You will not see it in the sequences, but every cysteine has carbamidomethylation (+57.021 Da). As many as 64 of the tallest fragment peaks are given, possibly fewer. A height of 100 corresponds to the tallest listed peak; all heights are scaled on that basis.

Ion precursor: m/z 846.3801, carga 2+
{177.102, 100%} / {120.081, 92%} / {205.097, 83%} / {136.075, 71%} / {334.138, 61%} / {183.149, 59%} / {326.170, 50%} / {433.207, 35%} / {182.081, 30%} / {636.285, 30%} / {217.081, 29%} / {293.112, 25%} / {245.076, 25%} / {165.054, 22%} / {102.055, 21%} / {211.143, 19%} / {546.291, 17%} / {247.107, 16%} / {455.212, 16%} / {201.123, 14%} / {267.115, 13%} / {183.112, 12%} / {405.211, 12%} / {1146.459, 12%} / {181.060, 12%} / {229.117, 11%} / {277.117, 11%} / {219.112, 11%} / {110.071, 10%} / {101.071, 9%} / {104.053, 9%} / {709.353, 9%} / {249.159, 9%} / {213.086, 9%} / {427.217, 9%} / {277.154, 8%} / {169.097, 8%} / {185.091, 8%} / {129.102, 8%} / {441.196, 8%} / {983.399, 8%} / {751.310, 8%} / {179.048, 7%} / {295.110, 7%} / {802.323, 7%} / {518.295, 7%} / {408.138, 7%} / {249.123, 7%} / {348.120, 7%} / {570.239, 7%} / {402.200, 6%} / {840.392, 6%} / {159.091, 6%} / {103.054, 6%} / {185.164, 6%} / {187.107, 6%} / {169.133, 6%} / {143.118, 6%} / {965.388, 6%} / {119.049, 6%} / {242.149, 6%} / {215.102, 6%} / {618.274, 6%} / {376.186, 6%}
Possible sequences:
1. GFEVIYMTDPIDEY | 0.99
Mods: none; Theoretical neutral mass: 1690.7436 Da; Matched intensity: 84%; Backbone bonds with an ion: 9 of 13; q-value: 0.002; Precursor neutral mass: 1690.746 Da; Peptide ends: one end was not made by the enzyme
Ion assignments: 102.055: immonium E, 104.053: immonium M, 120.081: immonium F, 136.075: immonium Y, 177.102: a2, 182.081: y1, 183.149: int PI-CO, 185.091: int DP-CO, 201.123: int EV-CO, 205.097: b2, 211.143: int PI, 213.086: int DP, 217.081: int TD, 229.117: int EV, 245.076: int DE, 249.123: int FE-CO, 249.159: int IY-CO, 267.115: int YM-CO, 277.117: int FE, 277.154: int IY, 293.112: y2-H2O, 295.110: int YM, 326.170: int DPI, 334.138: b3, 348.120: int MTD, 376.186: int FEV, 405.211: a4, 408.138: y3-H2O, 427.217: int TDPI, 433.207: b4, 441.196: int DPID, 455.212: int PIDE, 518.295: a5, 546.291: b5, 618.274: y5-H2O, 636.285: y5, 709.353: b6, 751.310: y6, 840.392: b7, 965.388: y8-H2O, 983.399: y8, 1146.459: y9

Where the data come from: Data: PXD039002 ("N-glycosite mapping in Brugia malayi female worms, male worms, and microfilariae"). The biological material was derived from Brugia malayi. Enzyme: trypsin. Instrument: Q Exactive, HCD.